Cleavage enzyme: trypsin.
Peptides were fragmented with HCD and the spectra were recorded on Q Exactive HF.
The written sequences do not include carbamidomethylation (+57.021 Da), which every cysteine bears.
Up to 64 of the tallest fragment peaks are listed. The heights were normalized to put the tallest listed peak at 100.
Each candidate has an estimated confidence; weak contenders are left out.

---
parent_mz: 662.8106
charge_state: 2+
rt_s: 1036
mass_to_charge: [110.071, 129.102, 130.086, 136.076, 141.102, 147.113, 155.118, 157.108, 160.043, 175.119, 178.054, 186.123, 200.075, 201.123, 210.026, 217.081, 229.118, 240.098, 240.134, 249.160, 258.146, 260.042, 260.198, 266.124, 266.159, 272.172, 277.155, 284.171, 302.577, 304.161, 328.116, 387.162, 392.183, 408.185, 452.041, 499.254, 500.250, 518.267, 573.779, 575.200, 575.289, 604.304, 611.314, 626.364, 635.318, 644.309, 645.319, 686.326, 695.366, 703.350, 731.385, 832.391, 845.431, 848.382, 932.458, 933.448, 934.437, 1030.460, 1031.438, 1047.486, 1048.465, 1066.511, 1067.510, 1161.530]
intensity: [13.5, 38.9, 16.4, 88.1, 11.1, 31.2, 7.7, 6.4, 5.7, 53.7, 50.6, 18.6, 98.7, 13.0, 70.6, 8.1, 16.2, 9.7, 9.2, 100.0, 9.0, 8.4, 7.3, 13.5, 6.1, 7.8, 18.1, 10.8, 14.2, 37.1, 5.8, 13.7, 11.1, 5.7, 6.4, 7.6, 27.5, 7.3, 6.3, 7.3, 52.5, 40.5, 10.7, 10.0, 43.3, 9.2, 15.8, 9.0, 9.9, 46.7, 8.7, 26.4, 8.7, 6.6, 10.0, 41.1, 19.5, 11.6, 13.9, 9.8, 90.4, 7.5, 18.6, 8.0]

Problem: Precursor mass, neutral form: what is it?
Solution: Result 1323.607 Da; calc: (m/z − 1.00728) × 2.

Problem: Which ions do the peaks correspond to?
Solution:
- 175.119: y1 +R
- 518.267: y5
- 575.289: y6 +G
- 703.350: y7 +Q
- 832.391: y8 +E
- 933.448: y9 +T
- 1048.465: y10 +D
- 277.155: b2 +YI
- 392.183: b3 +D
- 157.108: y1-H2O
- 686.326: y7-NH3
- 408.185: y8-NH3²⁺
- 1030.460: y10-H2O
- 1031.438: y10-NH3
- 249.160: a2
- 201.123: int(ID-CO)
- 217.081: int(DT)
- 229.118: int(ID)
- 136.076: immonium Y

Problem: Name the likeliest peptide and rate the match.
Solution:
  YIDTEQGGSQAR (very strong, 99%)

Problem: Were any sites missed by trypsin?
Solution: No site was missed.